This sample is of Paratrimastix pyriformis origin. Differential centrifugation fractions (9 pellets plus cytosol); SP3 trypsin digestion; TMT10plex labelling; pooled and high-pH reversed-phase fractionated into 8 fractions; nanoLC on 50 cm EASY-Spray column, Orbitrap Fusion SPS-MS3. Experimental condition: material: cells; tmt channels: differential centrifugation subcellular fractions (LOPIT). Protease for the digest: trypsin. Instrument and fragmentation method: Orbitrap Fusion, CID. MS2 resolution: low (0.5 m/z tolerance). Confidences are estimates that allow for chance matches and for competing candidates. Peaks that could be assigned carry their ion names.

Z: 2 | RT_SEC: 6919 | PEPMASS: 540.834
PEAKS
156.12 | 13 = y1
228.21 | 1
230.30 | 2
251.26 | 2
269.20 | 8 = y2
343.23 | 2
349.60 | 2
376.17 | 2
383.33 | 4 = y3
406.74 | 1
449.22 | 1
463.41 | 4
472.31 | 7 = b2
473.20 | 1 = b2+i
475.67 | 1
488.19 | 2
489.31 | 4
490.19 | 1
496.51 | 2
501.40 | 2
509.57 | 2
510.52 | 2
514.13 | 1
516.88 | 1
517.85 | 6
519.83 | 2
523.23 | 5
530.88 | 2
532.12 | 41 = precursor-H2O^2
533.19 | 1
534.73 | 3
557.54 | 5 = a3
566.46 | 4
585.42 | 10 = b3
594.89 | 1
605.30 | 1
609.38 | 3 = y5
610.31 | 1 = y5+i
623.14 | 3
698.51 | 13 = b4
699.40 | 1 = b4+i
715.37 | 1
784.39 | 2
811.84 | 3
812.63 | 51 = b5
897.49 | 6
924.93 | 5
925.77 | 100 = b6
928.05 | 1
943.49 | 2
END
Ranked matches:
1) (tmt)-LEILNIH (confidence 99%)
PTMs: a TMT 6/10/11-plex tag on the N-terminus
Chemical formula: C47[13C]4H86N11[15N]O13
Calculated monoisotopic mass: 1079.6542 Da
Cleavages seen: 5 of 6
Taxon: Paratrimastix pyriformis
Observed mass: 1079.653 Da
Cleavage: one end was not made by the enzyme
Residues whose order the peaks leave open: L1-E2